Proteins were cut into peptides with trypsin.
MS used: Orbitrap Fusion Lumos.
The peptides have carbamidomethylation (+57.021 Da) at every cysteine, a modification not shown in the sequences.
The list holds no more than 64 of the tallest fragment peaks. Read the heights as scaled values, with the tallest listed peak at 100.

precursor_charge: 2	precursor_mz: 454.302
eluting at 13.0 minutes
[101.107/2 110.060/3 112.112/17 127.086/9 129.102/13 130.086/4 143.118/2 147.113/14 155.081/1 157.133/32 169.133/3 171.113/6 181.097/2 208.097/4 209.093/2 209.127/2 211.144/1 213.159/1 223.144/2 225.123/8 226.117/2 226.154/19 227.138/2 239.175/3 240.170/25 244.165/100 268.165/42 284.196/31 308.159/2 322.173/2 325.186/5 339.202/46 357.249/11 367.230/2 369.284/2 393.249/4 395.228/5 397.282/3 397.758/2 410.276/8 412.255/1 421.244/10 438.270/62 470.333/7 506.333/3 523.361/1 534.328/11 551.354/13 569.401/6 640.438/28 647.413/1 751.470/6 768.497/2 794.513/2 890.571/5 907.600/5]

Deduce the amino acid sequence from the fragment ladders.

Given a precursor m/z of 454.302 and a charge of 2+, the neutral mass equals 906.589 Da.

In the y series, reading runs from the C-terminus and begins at water plus a proton (19.018):
y1 147.113: +128.095 = K
y2 244.165: +97.052 = P
y3 357.249: +113.084 = L/I
y4 470.333: +113.084 = L/I
y5 569.401: +99.068 = V
y7 794.513: +225.112 = a mass that would fit P + Q
MH+ - last y ion: 113.08 = L/I

From a start of one proton (1.007), the b ions read from the N-terminal end:
b? 339.202: +338.195 = unidentified residues
b? 438.270: +99.068 = V
b? 551.354: +113.084 = L/I
Step from the final b ion to the whole peptide (MH+ - H2O): 338.23 = unidentified residues

These steps get as far as L[225.112]VLLPK, leaving the gaps open. L = Leu or Ile.

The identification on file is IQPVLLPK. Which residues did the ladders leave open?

225.112: QP, 225.111 by calculation
Peptide mass: 906.590 Da (calculated).

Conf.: very strong, 98%
Assigned peaks: 101.107 immonium K; 129.102 y1-H2O+; 130.086 y1-NH3+; 147.113 y1+; 211.144 int LP; 213.159 int VL; 225.123 b2-NH3+; 226.117 int QP; 226.154 y2-H2O+; 227.138 y2-NH3+; 244.165 y2+; 322.173 b3-NH3+; 325.186 int QPV; 339.202 b3+; 357.249 y3+; 397.758 y7++; 410.276 a4+; 421.244 b4-NH3+; 438.270 b4+; 470.333 y4+; 523.361 a5+; 534.328 b5-NH3+; 551.354 b5+; 569.401 y5+; 647.413 b6-NH3+; 794.513 y7+; 907.600 p+